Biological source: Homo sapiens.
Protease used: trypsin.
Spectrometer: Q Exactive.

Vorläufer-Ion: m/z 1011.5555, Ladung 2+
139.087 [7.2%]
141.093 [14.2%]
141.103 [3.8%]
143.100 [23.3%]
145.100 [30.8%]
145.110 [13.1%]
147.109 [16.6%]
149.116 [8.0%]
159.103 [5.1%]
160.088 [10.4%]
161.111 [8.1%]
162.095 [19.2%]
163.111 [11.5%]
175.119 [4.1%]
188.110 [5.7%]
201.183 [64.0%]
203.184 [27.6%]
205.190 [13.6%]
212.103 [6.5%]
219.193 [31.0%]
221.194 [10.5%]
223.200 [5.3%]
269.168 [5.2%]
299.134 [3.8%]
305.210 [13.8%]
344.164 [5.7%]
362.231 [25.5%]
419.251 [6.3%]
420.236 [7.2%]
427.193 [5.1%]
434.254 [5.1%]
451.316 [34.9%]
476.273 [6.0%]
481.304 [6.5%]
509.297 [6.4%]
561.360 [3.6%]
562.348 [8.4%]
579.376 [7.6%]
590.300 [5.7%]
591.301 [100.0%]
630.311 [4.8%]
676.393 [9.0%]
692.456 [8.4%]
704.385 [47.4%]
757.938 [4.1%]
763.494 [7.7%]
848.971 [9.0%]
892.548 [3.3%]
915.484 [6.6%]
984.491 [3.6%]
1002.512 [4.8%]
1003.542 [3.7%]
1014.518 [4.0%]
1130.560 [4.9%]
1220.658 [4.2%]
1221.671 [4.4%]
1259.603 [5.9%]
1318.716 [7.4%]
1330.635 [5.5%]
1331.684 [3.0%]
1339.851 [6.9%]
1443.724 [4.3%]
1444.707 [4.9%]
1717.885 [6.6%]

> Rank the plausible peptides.
#1 [+304.2054]-GGGDLPNSQEALQK[+304.2054] (99%)

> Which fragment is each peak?
b(4) 591.301
b(5) 704.385
y(1) 451.316
b(1) 362.231
cleaved tag 305.210
a(5) 676.393
y(3) 692.456
y(2)-NH3 562.348
y(4) 763.494
y(2) 579.376
y(9) 1318.716
b(7) 915.484
b(2) 419.251
b(3) 476.273
b(10) 1259.603
b(11) 1330.635
int(PNSQ) 427.193
b(9) 1130.560
b(8) 1002.512
y(8) 1221.671
b(12) 1443.724
int(PNS) 299.134
y(2)-H2O 561.360
b(8)-H2O 984.491
y(5) 892.548

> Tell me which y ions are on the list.
y1, y2, y3, y4, y5, y8 and y9.

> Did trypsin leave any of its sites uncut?
None present.

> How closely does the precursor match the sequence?
The calculated m/z equals 1011.5574; accordingly, the error equals -1.9 ppm.

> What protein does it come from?
Putative hydrolase DDAH2 (DDAH2, O95865), residues 238 to 251.